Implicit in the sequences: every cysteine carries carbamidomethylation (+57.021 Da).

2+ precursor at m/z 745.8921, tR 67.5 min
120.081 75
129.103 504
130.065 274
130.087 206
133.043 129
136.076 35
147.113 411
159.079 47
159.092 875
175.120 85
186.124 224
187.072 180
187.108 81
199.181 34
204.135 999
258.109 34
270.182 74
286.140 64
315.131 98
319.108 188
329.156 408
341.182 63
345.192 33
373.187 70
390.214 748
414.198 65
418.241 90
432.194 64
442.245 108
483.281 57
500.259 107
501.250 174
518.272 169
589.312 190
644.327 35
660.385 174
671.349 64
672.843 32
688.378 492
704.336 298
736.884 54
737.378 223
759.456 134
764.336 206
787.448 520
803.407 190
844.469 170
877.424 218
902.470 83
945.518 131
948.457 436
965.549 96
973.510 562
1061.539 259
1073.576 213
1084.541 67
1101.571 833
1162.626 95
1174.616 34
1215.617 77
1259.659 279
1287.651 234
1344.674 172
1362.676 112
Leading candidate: RGDIFVVGEQWGK (near certain, 99%)
PTMs: none
Error: +1.3 ppm
Source protein: Translation initiation factor IF-2 (infB, A1B587)
Protein positions: 551-563
Peak annotations:
120.081 75 immonium F
129.103 504 y1-H2O
130.065 274 ?
130.087 206 y1-NH3
133.043 129 ?
136.076 35 ?
147.113 411 y1
159.079 47 ?
159.092 875 immonium W
175.120 85 ?
186.124 224 y2-H2O
187.072 180 int. GE
187.108 81 y2-NH3
199.181 34 ?
204.135 999 y2
258.109 34 int. EQ
270.182 74 ?
286.140 64 int. GDI
315.131 98 int. GEQ
319.108 188 ?
329.156 408 b3
341.182 63 ?
345.192 33 ?
373.187 70 y3-NH3
390.214 748 y3
414.198 65 int. VGEQ
418.241 90 ?
432.194 64 ?
442.245 108 b4
483.281 57 ?
500.259 107 y4-H2O
501.250 174 y4-NH3
518.272 169 y4
589.312 190 b5
644.327 35 b11++
660.385 174 a6
671.349 64 b6-NH3
672.843 32 b12++
688.378 492 b6
704.336 298 y6
736.884 54 p-H2O++
737.378 223 p-NH3++
759.456 134 a7
764.336 206 ?
787.448 520 b7
803.407 190 y7
844.469 170 b8
877.424 218 ?
902.470 83 y8
945.518 131 a9
948.457 436 ?
965.549 96 ?
973.510 562 b9
1061.539 259 ?
1073.576 213 a10
1084.541 67 b10-NH3
1101.571 833 b10
1162.626 95 y10
1174.616 34 ?
1215.617 77 ?
1259.659 279 a11
1287.651 234 b11
1344.674 172 b12
1362.676 112 ?
Probably co-isolated: TGCLLALCADAATR (2+), giving y1 (175.120); b3 (319.108); y4 (418.241); b4 (432.194); y7 (764.336); y8 (877.424); y9 (948.457); y10 (1061.539)

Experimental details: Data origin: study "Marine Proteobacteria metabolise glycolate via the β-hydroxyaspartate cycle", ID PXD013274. Source organism: Paracoccus denitrificans PD1222. Experimental condition: strain: PD1222; material: cells; time: mid-exponential phase; extract: SDS lysate, tryptic peptides (SP3). The peptides come from proteins digested with trypsin. MS instrument: Q Exactive.